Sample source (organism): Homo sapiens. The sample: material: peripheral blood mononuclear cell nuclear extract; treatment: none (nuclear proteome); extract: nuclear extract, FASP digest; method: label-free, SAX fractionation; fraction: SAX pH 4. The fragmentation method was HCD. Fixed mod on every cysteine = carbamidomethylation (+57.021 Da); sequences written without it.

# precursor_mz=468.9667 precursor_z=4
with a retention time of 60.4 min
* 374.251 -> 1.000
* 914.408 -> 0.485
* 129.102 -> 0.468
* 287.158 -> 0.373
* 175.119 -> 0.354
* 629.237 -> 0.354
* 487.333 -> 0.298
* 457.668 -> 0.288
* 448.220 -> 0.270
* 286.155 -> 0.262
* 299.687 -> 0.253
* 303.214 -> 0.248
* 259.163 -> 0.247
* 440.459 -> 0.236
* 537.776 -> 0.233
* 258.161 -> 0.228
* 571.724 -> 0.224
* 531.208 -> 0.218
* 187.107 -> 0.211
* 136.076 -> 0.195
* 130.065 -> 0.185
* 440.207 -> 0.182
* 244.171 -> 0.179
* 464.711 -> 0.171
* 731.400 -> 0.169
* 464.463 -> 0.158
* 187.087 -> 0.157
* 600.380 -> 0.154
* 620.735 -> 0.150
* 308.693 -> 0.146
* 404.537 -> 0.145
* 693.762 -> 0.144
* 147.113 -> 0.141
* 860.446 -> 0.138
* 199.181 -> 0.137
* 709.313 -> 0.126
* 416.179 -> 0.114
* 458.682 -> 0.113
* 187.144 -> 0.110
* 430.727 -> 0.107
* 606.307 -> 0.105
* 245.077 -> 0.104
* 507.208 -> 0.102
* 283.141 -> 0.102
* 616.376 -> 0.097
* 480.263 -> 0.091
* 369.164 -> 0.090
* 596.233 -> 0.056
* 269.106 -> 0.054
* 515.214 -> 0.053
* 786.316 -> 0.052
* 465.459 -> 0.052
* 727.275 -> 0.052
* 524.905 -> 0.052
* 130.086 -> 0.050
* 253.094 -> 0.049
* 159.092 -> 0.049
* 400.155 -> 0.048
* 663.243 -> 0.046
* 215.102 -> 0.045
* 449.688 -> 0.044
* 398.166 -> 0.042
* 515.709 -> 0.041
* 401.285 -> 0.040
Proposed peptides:
#1 N(+0.98)GKDDMHDVEDELAKR (confident)
Chemical formula: C75H121N23O31S | Precursor error: +3.1 ppm | Share of listed intensity explained: 63% | Bonds covered: 14 of 15 | Source protein: Gamma-adducin (ADD3, Q9UEY8) | Position in protein: 630-645 | Neutral mass: 1871.838 Da | Order taken from the database: G2-K3
Ions assigned:
m/z 374.251: y3
m/z 175.119: y1
m/z 629.237: b11++
m/z 487.333: y4
m/z 457.668: b8++
m/z 448.220: y11+++
m/z 299.687: y5-H2O++
m/z 303.214: y2
m/z 440.459: y15++++ isotope
m/z 537.776: y9++
m/z 571.724: b10++
m/z 531.208: b5
m/z 187.107: int(DV-CO)
m/z 440.207: y15++++
m/z 244.171: y4++
m/z 464.711: precursor-NH3++++
m/z 731.400: y6
m/z 464.463: precursor-H2O++++
m/z 620.735: b11-NH3++
m/z 308.693: y5++
m/z 404.537: y10+++
m/z 693.762: b12++
m/z 860.446: y7
m/z 416.179: b4
m/z 430.727: y7++
m/z 606.307: y10++
m/z 245.077: int(ED)
m/z 507.208: b9++
m/z 283.141: b3-H2O
m/z 616.376: y5
m/z 480.263: y8++
m/z 269.106: int(MH)
m/z 524.905: y13+++
m/z 253.094: int(HD)
m/z 400.155: b7++
m/z 215.102: int(DV)
m/z 398.166: b4-H2O